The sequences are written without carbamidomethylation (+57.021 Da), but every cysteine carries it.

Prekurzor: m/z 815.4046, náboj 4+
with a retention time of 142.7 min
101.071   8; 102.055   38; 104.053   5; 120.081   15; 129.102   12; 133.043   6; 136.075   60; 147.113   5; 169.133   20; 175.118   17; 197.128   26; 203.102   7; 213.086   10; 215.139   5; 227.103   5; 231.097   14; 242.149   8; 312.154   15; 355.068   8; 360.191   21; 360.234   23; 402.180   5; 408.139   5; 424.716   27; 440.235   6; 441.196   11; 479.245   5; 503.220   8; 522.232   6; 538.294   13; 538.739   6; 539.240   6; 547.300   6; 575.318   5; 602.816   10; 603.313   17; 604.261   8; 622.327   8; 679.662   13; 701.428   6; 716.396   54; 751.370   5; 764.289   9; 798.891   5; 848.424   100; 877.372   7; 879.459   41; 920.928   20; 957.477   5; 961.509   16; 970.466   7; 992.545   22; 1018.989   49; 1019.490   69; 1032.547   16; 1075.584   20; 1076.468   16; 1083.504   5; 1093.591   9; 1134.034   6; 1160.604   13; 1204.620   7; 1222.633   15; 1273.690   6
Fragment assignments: 175.118 [y1] | 360.234 [y3] | 622.327 [y5] | 751.370 [y6] | 848.424 [y7] | 424.716 [y7 2+] | 961.509 [y8] | 1032.547 [y9] | 1160.604 [y10] | 1273.690 [y11] | 798.891 [y13 2+] | 402.180 [internal CIQ] | 101.071 [immonium Q] | 102.055 [immonium E] | 120.081 [immonium F] | 133.043 [immonium C(cam)] | 136.075 [immonium Y]
Putative IDs:
* (ac)-AGGYEVIYLTEPVVEYCIQALPEFDGKR | 90%
Formula: C149H224N34O46S
Calculated monoisotopic mass: 3257.5955 Da
Precursor mass error: -1.9 ppm
Share of listed intensity explained: 36%
Source protein: Putative endoplasmin-like protein (HSP90B2P, Q58FF3)
Residues: 199-226
Taxon: Homo sapiens
Observed mass: 3257.589 Da

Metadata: The biological material was derived from Homo sapiens. Experimental condition: method: strong cation exchange fractionation; extract: strong cation exchange peptide fraction; fraction: SCX fraction 5. The spectra were recorded with HCD fragmentation.